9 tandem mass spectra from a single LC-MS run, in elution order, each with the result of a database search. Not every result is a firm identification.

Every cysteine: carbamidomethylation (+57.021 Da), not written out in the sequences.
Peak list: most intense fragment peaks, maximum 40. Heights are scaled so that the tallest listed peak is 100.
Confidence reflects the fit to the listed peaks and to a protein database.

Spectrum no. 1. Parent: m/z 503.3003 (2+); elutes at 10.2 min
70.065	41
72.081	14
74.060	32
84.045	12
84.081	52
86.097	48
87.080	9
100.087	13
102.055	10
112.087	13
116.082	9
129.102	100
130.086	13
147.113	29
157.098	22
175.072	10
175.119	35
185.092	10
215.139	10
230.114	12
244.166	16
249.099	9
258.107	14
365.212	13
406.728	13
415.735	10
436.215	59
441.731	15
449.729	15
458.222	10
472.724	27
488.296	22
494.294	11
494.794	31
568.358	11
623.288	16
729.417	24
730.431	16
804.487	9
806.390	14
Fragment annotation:
- y1 +R, 175.12
- y5, 568.36
- b2 +SP, 185.09
- y7-NH3, 804.49
- a2, 157.10
- precursor-H2O++, 494.29
- precursor-NH3++, 494.79
- P immonium, 70.07
- K-NH3 immonium, 84.08
- R-NH3 immonium, 112.09
Rank 1: SPPRPAKPR
Estimated probability: 70%
Alternative assignments: PRPSPARPK (prob. 5%); other (prob. 25%)
The fragments do not clearly separate these candidates.

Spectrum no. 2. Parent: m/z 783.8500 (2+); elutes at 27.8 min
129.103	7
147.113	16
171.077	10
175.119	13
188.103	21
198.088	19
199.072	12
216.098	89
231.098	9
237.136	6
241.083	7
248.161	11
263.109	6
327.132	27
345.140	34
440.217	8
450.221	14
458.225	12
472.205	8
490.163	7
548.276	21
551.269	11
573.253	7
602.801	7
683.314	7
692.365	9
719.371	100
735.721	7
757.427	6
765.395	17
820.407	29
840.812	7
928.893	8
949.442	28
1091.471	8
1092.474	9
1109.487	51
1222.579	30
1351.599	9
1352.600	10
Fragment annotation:
- y1 +K, 147.11
- y2 +T, 248.16
- y4 +SD, 450.22
- y5 +T, 551.27
- y7 +PA, 719.37
- y8 +T, 820.41
- y9 +E, 949.44
- y10 +C, 1109.49
- y11 +L, 1222.58
- y12 +E, 1351.60
- b2 +NT, 216.10
- b3 +E, 345.14
- b4 +L, 458.23
- y1-H2O, 129.10
- y10-H2O, 1091.47
- b2-H2O, 198.09
- b2-NH3, 199.07
- b3-H2O, 327.13
- b4-H2O, 440.22
- a2, 188.10
- internal TE, 231.10
- internal PATSD, 472.21
- internal PATSDT, 573.25
- y10-H2O 13C, 1092.47
- y12 13C, 1352.60
Rank 1: NTELCETPATSDTK
Estimated probability: 99%
Alternative assignments: nothing close
Calculated mass: 1565.6879 Da

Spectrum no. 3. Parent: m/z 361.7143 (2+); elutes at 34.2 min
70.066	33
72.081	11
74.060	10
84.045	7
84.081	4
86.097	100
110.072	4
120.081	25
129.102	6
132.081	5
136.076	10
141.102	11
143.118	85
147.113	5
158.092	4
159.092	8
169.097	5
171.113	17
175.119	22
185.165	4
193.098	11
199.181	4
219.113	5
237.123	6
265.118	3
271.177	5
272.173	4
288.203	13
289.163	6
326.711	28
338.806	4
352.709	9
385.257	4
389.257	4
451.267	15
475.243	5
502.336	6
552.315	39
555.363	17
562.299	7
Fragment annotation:
- y1 +K, 147.11
- y6, 552.32
- b2 +GL, 171.11
- y1-H2O, 129.10
- a2, 143.12
- precursor-H2O++, 352.71
- P immonium, 70.07
- K-NH3 immonium, 84.08
- L/I immonium, 86.10
Rank 1: GLPGPPGK
Estimated probability: 65%
Alternative assignments: other (prob. 35%)

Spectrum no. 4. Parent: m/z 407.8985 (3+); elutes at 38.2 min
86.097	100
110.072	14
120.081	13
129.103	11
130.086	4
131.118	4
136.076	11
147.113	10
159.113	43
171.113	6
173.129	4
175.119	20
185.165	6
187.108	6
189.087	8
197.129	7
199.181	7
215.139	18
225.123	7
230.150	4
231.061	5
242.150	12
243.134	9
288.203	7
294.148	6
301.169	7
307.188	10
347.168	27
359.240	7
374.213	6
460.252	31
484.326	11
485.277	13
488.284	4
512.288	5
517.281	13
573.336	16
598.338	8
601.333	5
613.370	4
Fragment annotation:
- y1 +R, 175.12
- y11++, 512.29
- y12+++ +P, 374.21
- a2, 171.11
- L/I immonium, 86.10
- H immonium, 110.07
Rank 1: TPGAGGSVHLLGR
Estimated probability: 60%
Alternative assignments: other (prob. 40%)

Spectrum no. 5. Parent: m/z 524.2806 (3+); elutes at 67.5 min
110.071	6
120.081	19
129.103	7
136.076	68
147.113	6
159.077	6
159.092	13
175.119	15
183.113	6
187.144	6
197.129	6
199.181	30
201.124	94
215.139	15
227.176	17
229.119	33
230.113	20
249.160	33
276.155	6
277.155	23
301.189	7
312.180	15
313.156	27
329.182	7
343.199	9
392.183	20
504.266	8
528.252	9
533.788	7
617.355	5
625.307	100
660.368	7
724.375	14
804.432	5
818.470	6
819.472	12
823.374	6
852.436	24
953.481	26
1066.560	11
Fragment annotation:
- y1 +R, 175.12
- y2 +H, 312.18
- y4 +SE, 528.25
- y5 +P, 625.31
- y5++, 313.16
- y6 +V, 724.38
- y8 +GA, 852.44
- y9 +T, 953.48
- y10 +L, 1066.56
- y10++, 533.79
- b2 +DL, 229.12
- b3 +Y, 392.18
- a2, 201.12
- internal TG, 159.08
- internal LT-CO, 187.14
- internal VP, 197.13
- internal IL-CO, 199.18
- internal LT, 215.14
- internal IL, 227.18
- internal TGA, 230.11
- internal LY-CO, 249.16
- internal LY, 277.16
- internal TGAV, 329.18
- internal LTGA, 343.20
- H immonium, 110.07
- Y immonium, 136.08
Rank 1: DLYILTGAVPSEHR
Estimated probability: 99%
Alternative assignments: nothing close
Calculated mass: 1569.8151 Da

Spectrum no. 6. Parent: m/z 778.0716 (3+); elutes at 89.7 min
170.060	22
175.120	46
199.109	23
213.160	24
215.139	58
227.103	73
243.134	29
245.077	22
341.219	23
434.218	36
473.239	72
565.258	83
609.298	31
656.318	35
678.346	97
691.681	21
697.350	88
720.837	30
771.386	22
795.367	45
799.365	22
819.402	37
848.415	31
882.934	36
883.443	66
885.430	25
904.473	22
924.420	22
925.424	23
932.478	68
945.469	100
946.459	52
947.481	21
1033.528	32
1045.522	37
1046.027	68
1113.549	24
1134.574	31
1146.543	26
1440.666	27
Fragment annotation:
- y1 +R, 175.12
- y6, 771.39
- y7 +N, 885.43
- y9 +EV, 1113.55
- y15++, 882.93
- y16++ +V, 932.48
- y18++ +PE, 1045.52
- y18+++, 697.35
- b2 +EL, 243.13
- y7-H2O++, 434.22
- a2, 215.14
- y15++ 13C, 883.44
- y18++ 13C, 1046.03
Rank 1: ELPEVTNSVLHEVNSWVSHR
Estimated probability: 90%
Alternative assignments: nothing close
Calculated mass: 2331.1608 Da

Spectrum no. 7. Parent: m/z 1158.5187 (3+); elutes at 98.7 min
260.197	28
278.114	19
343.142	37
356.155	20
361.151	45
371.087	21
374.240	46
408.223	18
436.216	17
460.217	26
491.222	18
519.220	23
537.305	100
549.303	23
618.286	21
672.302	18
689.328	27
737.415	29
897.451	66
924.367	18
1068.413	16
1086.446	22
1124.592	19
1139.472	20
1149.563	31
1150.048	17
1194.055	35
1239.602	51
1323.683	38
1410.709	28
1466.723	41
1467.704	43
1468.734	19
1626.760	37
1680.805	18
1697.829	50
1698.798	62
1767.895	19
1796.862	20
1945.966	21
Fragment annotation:
- y2 +LK, 260.20
- y3 +N, 374.24
- y4 +Y, 537.31
- y6 +SI, 737.42
- y7 +C, 897.45
- b3 +SSW, 361.15
- b4 +V, 460.22
- b9, 1086.45
- b3-H2O, 343.14
- b10-H2O, 1139.47
- internal PSGN, 356.16
Rank 1: SSWVMTCAYAPSGNFVACGGLDNMCSIYNLK
Estimated probability: 90%
Alternative assignments: nothing close
Calculated mass: 3472.5019 Da

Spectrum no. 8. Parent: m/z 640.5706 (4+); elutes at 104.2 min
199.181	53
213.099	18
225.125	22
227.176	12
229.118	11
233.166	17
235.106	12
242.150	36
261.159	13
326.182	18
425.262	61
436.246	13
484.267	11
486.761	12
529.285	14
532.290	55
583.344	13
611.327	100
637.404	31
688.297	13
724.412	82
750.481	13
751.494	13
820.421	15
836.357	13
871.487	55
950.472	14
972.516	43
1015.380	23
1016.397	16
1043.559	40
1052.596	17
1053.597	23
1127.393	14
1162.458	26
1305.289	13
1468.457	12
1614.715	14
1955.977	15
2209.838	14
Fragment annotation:
- y3 +HIR, 425.26
- y5 +AD, 611.33
- y6 +I, 724.41
- y7 +F, 871.49
- y7++, 436.25
- y8 +T, 972.52
- y8++, 486.76
- y9 +A, 1043.56
- b2 +LQ, 242.15
- b2-NH3, 225.13
- b6-H2O, 688.30
- b14-NH3++, 836.36
- internal FI-CO, 233.17
- internal FI, 261.16
Rank 1: LQEGYDHSYYFIATFIADHIR
Estimated probability: 90%
Alternative assignments: nothing close
Calculated mass: 2558.2230 Da

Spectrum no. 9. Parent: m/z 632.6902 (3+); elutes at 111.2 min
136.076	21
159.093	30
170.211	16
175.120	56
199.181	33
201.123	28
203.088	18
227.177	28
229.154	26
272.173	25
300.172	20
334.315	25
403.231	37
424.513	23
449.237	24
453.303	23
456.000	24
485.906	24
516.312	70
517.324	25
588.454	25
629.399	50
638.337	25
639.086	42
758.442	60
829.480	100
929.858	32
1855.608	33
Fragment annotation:
- y1 +R, 175.12
- y3 +VE, 403.23
- y4 +I, 516.31
- y5 +I, 629.40
- y6 +E, 758.44
- y7 +A, 829.48
- b2 +WL, 300.17
- a2, 272.17
- internal LL-CO, 199.18
- internal LL, 227.18
- W immonium, 159.09
Rank 1: WLLLCNPGLAEIIVER
Estimated probability: 90%
Alternative assignments: nothing close
Calculated mass: 1895.0339 Da

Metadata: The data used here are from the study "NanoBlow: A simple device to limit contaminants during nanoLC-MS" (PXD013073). The sample was taken from Mus musculus. The study tests a simple gas-curtain device (NanoBlow) that keeps contaminant ions out of the mass spectrometer inlet during nanoLC-MS. A mouse brain tryptic digest was injected repeatedly at two peptide loads to follow contaminant build-up and peptide identifications over many injections. Recorded for this sample: material: brain tryptic digest; dose: 100 ng peptide injected. Enzyme: trypsin. Fragment spectra were generated by HCD and measured on Q Exactive.